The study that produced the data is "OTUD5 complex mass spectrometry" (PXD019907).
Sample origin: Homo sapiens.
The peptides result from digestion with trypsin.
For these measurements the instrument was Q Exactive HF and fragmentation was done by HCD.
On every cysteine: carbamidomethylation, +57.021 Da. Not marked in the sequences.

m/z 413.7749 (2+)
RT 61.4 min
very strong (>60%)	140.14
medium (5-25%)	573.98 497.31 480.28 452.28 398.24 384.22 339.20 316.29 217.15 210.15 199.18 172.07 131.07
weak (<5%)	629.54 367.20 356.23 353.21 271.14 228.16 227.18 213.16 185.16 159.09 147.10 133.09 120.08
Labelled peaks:
217.15 y2 +VV
227.18 b2 +LL
398.24 b4 +GN
497.31 b5 +V
480.28 b5-NH3
199.18 a2
Matches:
1) LLGNVLVV	98%
Calculated monoisotopic mass: 825.5324 Da | Error: +3.5 ppm | Backbone bonds with an ion: 4 of 7 | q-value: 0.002